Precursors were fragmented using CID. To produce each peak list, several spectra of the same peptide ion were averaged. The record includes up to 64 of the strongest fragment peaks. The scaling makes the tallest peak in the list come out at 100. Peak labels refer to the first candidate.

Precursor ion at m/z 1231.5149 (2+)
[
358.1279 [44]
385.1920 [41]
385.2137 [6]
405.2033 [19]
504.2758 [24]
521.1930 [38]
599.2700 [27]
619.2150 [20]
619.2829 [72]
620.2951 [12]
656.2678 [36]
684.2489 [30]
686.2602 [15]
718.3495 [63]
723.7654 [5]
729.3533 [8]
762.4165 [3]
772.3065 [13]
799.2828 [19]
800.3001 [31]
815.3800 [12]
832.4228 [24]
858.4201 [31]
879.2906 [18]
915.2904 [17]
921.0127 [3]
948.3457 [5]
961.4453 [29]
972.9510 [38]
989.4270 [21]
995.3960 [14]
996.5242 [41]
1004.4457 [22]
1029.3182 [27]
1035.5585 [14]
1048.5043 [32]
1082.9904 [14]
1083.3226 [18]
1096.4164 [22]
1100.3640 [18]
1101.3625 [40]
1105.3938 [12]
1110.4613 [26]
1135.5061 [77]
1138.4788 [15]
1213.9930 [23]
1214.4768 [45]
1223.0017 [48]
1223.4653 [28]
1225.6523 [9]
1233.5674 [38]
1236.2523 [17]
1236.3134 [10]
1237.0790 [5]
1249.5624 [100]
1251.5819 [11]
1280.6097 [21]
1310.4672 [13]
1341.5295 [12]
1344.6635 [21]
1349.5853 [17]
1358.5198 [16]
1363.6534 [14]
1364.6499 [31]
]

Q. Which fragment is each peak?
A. y3+ +ETR at 405.2033; y4+ +V at 504.2758; y5+ +D at 619.2829; y6+ +V at 718.3495; y7+ +N at 832.4228; y8+ +E at 961.4453; y9+ +S at 1048.5043; y10+ +S at 1135.5061; y11+ +N at 1249.5624; y19++ at 1110.4613; b3+ +NQD at 358.1279; b4+ +Y at 521.1930; b5+ +Y at 684.2489; b6+ +D at 799.2828; b8+ +DD at 1029.3182; b9+ +A at 1100.3640; y7-NH3+ at 815.3800; y12-H2O+ at 1344.6635; b9-NH3+ at 1083.3226; b11-NH3+ at 1310.4672; a5+ at 656.2678; p-NH3++ at 1223.0017; y5+ isotope at 620.2951

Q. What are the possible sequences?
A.
* NQDYYDDDALNSSENVDVETR - high

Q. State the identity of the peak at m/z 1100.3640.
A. The ion b9+ accounts for m/z 1100.3640: the first 9 residues (NQDYYDDDA), charge 1+.

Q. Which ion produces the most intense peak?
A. Ion: y11+. m/z: 1249.5624. Corresponds to the last 11 residues (NSSENVDVETR), charge 1+.

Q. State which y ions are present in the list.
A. y3, y4, y5, y6, y7, y8, y9, y10, y11 and y19.

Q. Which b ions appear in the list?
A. b3, b4, b5, b6, b8 and b9.